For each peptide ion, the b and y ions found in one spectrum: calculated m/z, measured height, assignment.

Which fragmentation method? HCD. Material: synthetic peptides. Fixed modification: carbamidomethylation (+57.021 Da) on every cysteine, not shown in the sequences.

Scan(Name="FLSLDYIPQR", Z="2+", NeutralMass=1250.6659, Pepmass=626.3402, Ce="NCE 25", data={175.119: (5, "y(1)+"), 261.160: (63, "b(2)+"), 303.178: (2, "y(2)+"), 348.192: (28, "b(3)+"), 400.230: (92, "y(3)+"), 461.276: (2, "b(4)+"), 496.264: (3, "y(8)++"), 513.314: (22, "y(4)+"), 552.806: (3, "y(9)++"), 576.303: (7, "b(5)+"), 676.378: (33, "y(5)+"), 739.366: (6, "b(6)+"), 791.405: (54, "y(6)+"), 852.450: (4, "b(7)+"), 904.489: (22, "y(7)+"), 991.521: (100, "y(8)+"), 1104.605: (4, "y(9)+")})

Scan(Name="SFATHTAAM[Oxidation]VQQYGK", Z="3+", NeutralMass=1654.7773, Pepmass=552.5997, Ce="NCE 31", data={147.113: (19, "y(1)+"), 204.134: (55, "y(2)+"), 235.108: (78, "b(2)+"), 306.145: (7, "b(3)+"), 312.161: (5, "y(5)++"), 323.153: (4, "b(6)++"), 358.672: (4, "b(7)++"), 361.695: (4, "y(6)++"), 367.198: (57, "y(3)+"), 394.190: (15, "b(8)++"), 435.213: (3, "y(7)++"), 467.708: (16, "b(9)++"), 470.731: (2, "y(8)++"), 495.256: (46, "y(4)+"), 517.242: (3, "b(10)++"), 544.251: (7, "b(5)+"), 623.315: (58, "y(5)+"), 625.303: (49, "y(11)++"), 645.299: (14, "b(6)+"), 675.827: (21, "y(12)++"), 711.346: (100, "y(13)++"), 716.336: (23, "b(7)+"), 722.383: (81, "y(6)+"), 784.880: (14, "y(14)++"), 787.373: (71, "b(8)+"), 869.419: (17, "y(7)+"), 934.409: (37, "b(9)+"), 940.456: (25, "y(8)+"), 1011.493: (29, "y(9)+"), 1033.477: (9, "b(10)+"), 1112.541: (30, "y(10)+")})

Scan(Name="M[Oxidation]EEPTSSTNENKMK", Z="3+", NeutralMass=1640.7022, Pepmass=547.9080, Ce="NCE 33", data={147.113: (30, "y(1)+"), 277.085: (31, "b(2)+"), 278.153: (14, "y(2)+"), 406.128: (50, "b(3)+"), 432.716: (9, "y(7)++"), 519.748: (14, "y(9)++"), 520.291: (8, "y(4)+"), 570.272: (13, "y(10)++"), 618.798: (100, "y(11)++"), 649.334: (17, "y(5)+"), 683.319: (11, "y(12)++"), 763.377: (31, "y(6)+"), 864.424: (20, "y(7)+"), 951.456: (10, "y(8)+"), 1038.488: (24, "y(9)+"), 1139.536: (11, "y(10)+")})

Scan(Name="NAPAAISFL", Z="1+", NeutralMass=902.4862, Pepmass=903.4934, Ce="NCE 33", data={186.087: (20, "b(2)+"), 279.170: (18, "y(2)+"), 283.140: (35, "b(3)+"), 354.177: (45, "b(4)+"), 366.202: (6, "y(3)+"), 425.214: (100, "b(5)+"), 479.286: (4, "y(4)+"), 538.298: (33, "b(6)+"), 550.324: (2, "y(5)+"), 625.330: (8, "b(7)+"), 718.413: (26, "y(7)+"), 772.399: (3, "b(8)+")})

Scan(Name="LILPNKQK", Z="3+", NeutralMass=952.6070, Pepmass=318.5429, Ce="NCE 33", data={147.113: (31, "y(1)+"), 227.175: (25, "b(2)+"), 275.171: (35, "y(2)+"), 307.685: (73, "y(5)++"), 364.227: (6, "y(6)++"), 403.266: (36, "y(3)+"), 517.309: (49, "y(4)+"), 614.362: (100, "y(5)+"), 727.446: (5, "y(6)+")})

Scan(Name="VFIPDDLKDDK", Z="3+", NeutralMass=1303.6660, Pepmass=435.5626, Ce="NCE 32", data={147.113: (11, "y(1)+"), 247.144: (32, "b(2)+"), 262.140: (33, "y(2)+"), 309.676: (5, "y(5)++"), 367.190: (1, "y(6)++"), 377.167: (13, "y(3)+"), 424.703: (2, "y(7)++"), 473.230: (100, "y(8)++"), 505.262: (13, "y(4)+"), 529.772: (5, "y(9)++"), 618.346: (15, "y(5)+"), 733.373: (20, "y(6)+"), 848.400: (35, "y(7)+"), 945.452: (53, "y(8)+")})

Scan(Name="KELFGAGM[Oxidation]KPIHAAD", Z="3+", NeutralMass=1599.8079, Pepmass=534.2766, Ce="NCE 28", data={134.045: (12, "y(1)+"), 205.082: (29, "y(2)+"), 258.145: (9, "b(2)+"), 276.119: (18, "y(3)+"), 312.161: (5, "y(6)++"), 323.682: (4, "b(6)++"), 352.192: (4, "b(7)++"), 371.229: (16, "b(3)+"), 376.208: (5, "y(7)++"), 413.178: (27, "y(4)+"), 449.726: (4, "y(8)++"), 478.237: (14, "y(9)++"), 489.758: (7, "b(9)++"), 513.755: (12, "y(10)++"), 518.297: (12, "b(4)+"), 542.266: (23, "y(11)++"), 575.319: (9, "b(5)+"), 594.826: (30, "b(11)++"), 615.800: (48, "y(12)++"), 623.315: (61, "y(6)+"), 646.356: (14, "b(6)+"), 663.355: (71, "b(12)++"), 672.342: (80, "y(13)++"), 698.874: (32, "b(13)++"), 703.377: (16, "b(7)+"), 734.392: (5, "b(14)++"), 736.864: (100, "y(14)++"), 751.410: (20, "y(7)+"), 850.413: (14, "b(8)+"), 955.467: (11, "y(9)+"), 1083.525: (7, "y(11)+")})

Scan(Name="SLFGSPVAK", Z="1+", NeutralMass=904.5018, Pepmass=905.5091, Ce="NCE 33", data={147.113: (2, "y(1)+"), 201.123: (8, "b(2)+"), 218.150: (28, "y(2)+"), 317.218: (4, "y(3)+"), 348.192: (4, "b(3)+"), 405.213: (5, "b(4)+"), 414.271: (100, "y(4)+"), 492.245: (8, "b(5)+"), 501.303: (13, "y(5)+"), 558.325: (16, "y(6)+"), 589.298: (4, "b(6)+"), 688.366: (5, "b(7)+"), 705.393: (16, "y(7)+"), 759.404: (3, "b(8)+"), 818.477: (2, "y(8)+")})

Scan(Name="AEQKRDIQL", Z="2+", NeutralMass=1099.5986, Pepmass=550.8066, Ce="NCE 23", data={201.087: (11, "b(2)+"), 260.160: (17, "y(2)+"), 329.146: (5, "b(3)+"), 373.245: (9, "y(3)+"), 421.230: (4, "b(7)++"), 450.767: (63, "y(7)++"), 485.259: (100, "b(8)++"), 515.288: (8, "y(8)++"), 613.342: (4, "b(5)+"), 644.373: (10, "y(5)+"), 728.369: (24, "b(6)+"), 772.468: (13, "y(6)+"), 841.453: (32, "b(7)+"), 900.526: (13, "y(7)+")})

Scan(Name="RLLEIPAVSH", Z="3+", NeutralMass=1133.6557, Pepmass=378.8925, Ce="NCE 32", data={156.077: (32, "y(1)+"), 243.109: (35, "y(2)+"), 255.637: (23, "y(5)++"), 270.192: (8, "b(2)+"), 342.177: (11, "y(3)+"), 383.277: (15, "b(3)+"), 413.214: (17, "y(4)+"), 510.267: (16, "y(5)+"), 512.319: (100, "b(4)+"), 625.403: (9, "b(5)+")})

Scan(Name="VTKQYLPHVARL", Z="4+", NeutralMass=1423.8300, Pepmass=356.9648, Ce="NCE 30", data={132.102: (11, "y(1)+"), 201.123: (5, "b(2)+"), 288.203: (6, "y(2)+"), 298.187: (36, "y(5)++"), 346.714: (100, "y(6)++"), 359.240: (35, "y(3)+"), 408.912: (11, "y(10)+++"), 442.594: (8, "y(11)+++"), 458.309: (60, "y(4)+"), 484.272: (6, "b(8)++"), 484.787: (8, "y(8)++"), 548.817: (11, "y(9)++"), 595.367: (32, "y(5)+"), 612.864: (5, "y(10)++"), 692.420: (99, "y(6)+"), 805.504: (13, "y(7)+"), 968.568: (6, "y(8)+")})

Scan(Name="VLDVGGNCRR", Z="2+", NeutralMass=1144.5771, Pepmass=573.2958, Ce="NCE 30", data={175.119: (11, "y(1)+"), 213.160: (9, "b(2)+"), 328.187: (17, "b(3)+"), 360.172: (4, "y(6)++"), 409.706: (100, "y(7)++"), 467.220: (7, "y(8)++"), 523.762: (7, "y(9)++"), 662.315: (2, "y(5)+"), 719.337: (4, "y(6)+"), 933.432: (5, "y(8)+"), 971.473: (2, "b(9)+")})

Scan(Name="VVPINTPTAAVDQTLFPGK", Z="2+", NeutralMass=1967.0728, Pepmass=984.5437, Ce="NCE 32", data={147.113: (5, "y(1)+"), 199.144: (10, "b(2)+"), 204.134: (7, "y(2)+"), 296.197: (8, "b(3)+"), 301.187: (100, "y(3)+"), 448.255: (29, "y(4)+"), 561.340: (5, "y(5)+"), 624.372: (5, "b(6)+"), 662.387: (5, "y(6)+"), 672.862: (9, "y(13)++"), 723.385: (2, "y(14)++"), 790.446: (9, "y(7)+"), 885.475: (22, "y(17)++"), 905.473: (13, "y(8)+"), 935.009: (2, "y(18)++"), 1004.541: (9, "y(9)+"), 1075.578: (12, "y(10)+"), 1146.615: (9, "y(11)+"), 1247.663: (7, "y(12)+"), 1344.716: (74, "y(13)+"), 1445.763: (13, "y(14)+"), 1559.806: (17, "y(15)+"), 1672.891: (3, "y(16)+"), 1769.943: (4, "y(17)+")})